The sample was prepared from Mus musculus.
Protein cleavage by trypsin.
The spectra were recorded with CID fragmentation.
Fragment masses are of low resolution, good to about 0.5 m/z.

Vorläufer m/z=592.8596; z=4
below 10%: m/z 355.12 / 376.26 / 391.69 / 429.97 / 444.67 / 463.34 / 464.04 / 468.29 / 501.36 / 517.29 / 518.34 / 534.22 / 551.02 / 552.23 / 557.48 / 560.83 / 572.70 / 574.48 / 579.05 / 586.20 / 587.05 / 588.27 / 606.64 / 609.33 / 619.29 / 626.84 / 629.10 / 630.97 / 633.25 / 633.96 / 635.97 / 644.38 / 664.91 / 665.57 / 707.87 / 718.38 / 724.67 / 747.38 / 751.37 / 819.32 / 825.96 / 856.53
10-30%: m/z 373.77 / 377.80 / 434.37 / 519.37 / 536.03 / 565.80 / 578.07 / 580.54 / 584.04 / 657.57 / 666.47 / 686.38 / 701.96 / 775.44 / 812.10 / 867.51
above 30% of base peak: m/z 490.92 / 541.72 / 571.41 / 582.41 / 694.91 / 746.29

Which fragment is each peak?
y9++ = 694.91, b8++ = 490.92, y12+++ = 571.41, y5 = 746.29, b5 or y8-H2O++ = 657.57, b12++ = 812.10, y5++ = 373.77, y8++ = 666.47, b9++ = 519.37, b7 = 867.51, y5 iso1 = 747.38, b4 = 586.20, y1 = 376.26, y2 = 463.34, y3 = 534.22

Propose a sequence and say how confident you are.
(+229.16)-SLGVAPLLGNNK(+229.16)PDASK(+229.16)
Probability correct: 99%

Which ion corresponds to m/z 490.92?
m/z 490.92: b8++, the first 8 residues (SLGVAPLL), charge 2+.

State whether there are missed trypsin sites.
Zero missed sites.